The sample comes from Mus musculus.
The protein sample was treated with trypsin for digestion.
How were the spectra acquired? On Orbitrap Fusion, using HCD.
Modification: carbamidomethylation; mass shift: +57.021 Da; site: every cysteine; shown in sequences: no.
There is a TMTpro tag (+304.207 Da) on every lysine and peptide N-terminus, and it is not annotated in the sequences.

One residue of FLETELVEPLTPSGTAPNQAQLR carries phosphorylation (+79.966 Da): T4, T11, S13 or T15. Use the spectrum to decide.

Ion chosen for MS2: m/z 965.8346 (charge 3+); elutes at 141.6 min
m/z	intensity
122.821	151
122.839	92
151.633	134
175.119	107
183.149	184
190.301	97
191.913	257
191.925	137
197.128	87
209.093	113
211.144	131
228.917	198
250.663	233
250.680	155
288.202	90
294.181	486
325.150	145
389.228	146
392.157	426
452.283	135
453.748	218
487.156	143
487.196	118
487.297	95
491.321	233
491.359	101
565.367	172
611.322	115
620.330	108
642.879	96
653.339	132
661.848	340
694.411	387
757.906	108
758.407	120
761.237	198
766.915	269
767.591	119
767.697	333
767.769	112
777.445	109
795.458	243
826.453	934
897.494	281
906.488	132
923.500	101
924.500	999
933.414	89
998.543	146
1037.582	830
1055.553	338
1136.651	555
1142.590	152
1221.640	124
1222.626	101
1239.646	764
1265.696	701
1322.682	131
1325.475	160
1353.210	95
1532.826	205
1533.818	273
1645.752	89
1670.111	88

The position is T11, as in FLETELVEPLT(ph)PSGTAPNQAQLR. Looking at y12++ at 620.330, y11+ at 1142.590 and y12+ at 1239.646, the match is with T11, not with S13. T11 accounts for y10+ at 1055.553, y11+ at 1142.590 and y12+ at 1239.646, which T15 cannot do. The ion evidence from b5+ at 924.500, b6+ at 1037.582 and b8+ at 1265.696 matches a modified T11 and not a modification on T4.

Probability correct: 0.99
Peaks accounted for:
175.119 y1+
288.202 y2+
487.297 y4+
826.453 y7+
897.494 y8+
998.543 y9+
1055.553 y10+
1142.590 y11+
1239.646 y12+
620.330 y12++
452.283 b1+
565.367 b2+
694.411 b3+
795.458 b4+
924.500 b5+
1037.582 b6+
1136.651 b7+
1265.696 b8+
1221.640 y12-H2O+
611.322 y12-H2O++
1322.682 y13-H3PO4+
661.848 y13-H3PO4++
1532.826 y15-H3PO4+
766.915 y15-H3PO4++
777.445 b4-H2O+
906.488 b5-H2O+
183.149 internal PL-CO
211.144 internal PL
392.157 internal PLT(ph)
1533.818 y15-H3PO4+ isotope